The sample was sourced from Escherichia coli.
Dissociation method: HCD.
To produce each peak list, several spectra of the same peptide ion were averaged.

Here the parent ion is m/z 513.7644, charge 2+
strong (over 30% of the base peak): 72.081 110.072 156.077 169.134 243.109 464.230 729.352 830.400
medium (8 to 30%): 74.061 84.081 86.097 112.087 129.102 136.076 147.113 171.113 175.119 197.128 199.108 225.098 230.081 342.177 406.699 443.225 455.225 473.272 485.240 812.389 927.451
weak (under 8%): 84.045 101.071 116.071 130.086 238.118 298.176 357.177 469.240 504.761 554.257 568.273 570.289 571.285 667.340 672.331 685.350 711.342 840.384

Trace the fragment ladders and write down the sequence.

Given a precursor m/z of 513.7644 and a charge of 2+, the neutral mass equals 1025.514 Da.

Reading the y ions from the C-terminus, with water plus a proton (19.018) as the start:
y1 156.077: +137.059 = H
y2 243.109: +87.032 = S
y3 342.177: +99.068 = V
y4 443.225: +101.048 = T
y5 571.285: +128.060 = Q
y6 672.331: +101.046 = T
y7 729.352: +57.021 = G
y8 830.400: +101.048 = T
y9 927.451: +97.051 = P
Step from the last y ion to MH+: 99.07 = V

Start at 1.007 (a proton) and follow the b series from the N-terminus:
b2 197.128: +196.121 = a gap, perhaps P + V
b3 298.176: +101.048 = T
b(n) 685.350: +387.174 = residues not identified by this step
How far from the last b ion to MH+ minus water? 323.16 = residues not identified by this step

The spectrum is assigned to VPTGTQTVSH, calculated mass 1025.514 Da.

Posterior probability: 99%
Assignments:
y1	156.077
y2	243.109
y3	342.177
y4	443.225
y5	571.285
y6	672.331
y7	729.352
y8	830.400
y9	927.451
y9(2+)	464.230
b2	197.128
b3	298.176
b7	685.350
y2-H2O	225.098
y5-NH3	554.257
y7-H2O	711.342
y8-H2O	812.389
y8-H2O(2+)	406.699
y9-H2O(2+)	455.225
b7-H2O	667.340
a2	169.134
prec-H2O(2+)	504.761
internal-PT-CO	171.113
internal-PT	199.108
internal-PTGT	357.177
internal-PTGTQ	485.240
immonium V	72.081
immonium T	74.061
immonium Q-NH3	84.045
immonium Q	101.071
immonium H	110.072